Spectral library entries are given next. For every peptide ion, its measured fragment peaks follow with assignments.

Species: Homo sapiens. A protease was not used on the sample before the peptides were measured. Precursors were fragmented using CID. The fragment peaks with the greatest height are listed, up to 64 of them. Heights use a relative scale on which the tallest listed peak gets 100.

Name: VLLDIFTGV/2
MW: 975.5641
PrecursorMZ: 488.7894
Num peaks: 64
151.131 8
151.138 3
178.244 7
185.165 3 a2
213.160 3 b2
245.186 3
276.156 15 y3
293.138 3
326.171 10
335.177 4
375.138 5
375.203 3
385.218 3
391.249 3
396.753 4
400.985 16
402.235 24
408.676 5
415.253 3
418.996 5
423.224 100 y4
424.700 7
428.316 6
430.332 10
431.178 3
431.680 21
435.275 6
440.258 7
441.271 16 b4
444.312 3
446.326 10
453.249 4
453.286 13
460.220 3
463.263 14
470.284 9
470.702 4
470.914 7
471.132 8
471.238 4
471.273 10
471.356 3
471.604 11
471.798 3
472.287 10
526.360 3 a5
536.307 12 y5
554.355 99 b5
574.361 20
607.417 3
613.389 7
644.859 3
651.337 3 y6
666.301 4
701.424 24 b6
731.383 3
735.306 3
746.407 5 y7-18
761.355 6
802.470 9 b7
844.471 9
846.465 4
859.492 7 b8
863.536 5
Posterior probability: 0.99

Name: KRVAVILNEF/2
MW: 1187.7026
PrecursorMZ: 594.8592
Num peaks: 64
226.082 8 int(NE-18)
244.093 13 int(NE)
277.118 23 y2-18
355.070 8
357.068 10
357.177 10 int(LNE)
409.173 9 y3
439.697 6
447.798 7 b8^2+
448.699 6
455.308 6 b4
455.775 8
456.281 8
468.246 7
470.262 6 int(ILNE)
473.759 15
489.809 8
491.901 6
498.322 12
503.313 6 b9-18^2+
503.723 21
503.807 21 b9-17^2+
507.766 9
512.251 6
512.319 100 b9^2+
512.728 14
521.329 7
522.257 11 y4
531.594 11
536.279 10
540.923 10
554.378 40 b5
562.800 6
567.315 8
571.862 6
572.351 6
577.253 8
577.750 16
604.309 16
635.341 12 y5
655.817 10
667.462 63 b6
691.298 6
715.989 7
716.322 9
728.834 10
737.350 41
746.834 6
771.935 9
780.546 60 b7
795.347 13
797.463 7
802.367 9
810.883 48
829.376 17
839.076 11
867.458 17
877.561 8 b8-17
893.519 7
894.592 33 b8
896.398 8
910.546 7
1014.524 17
1060.622 6 y9
Posterior probability: 0.99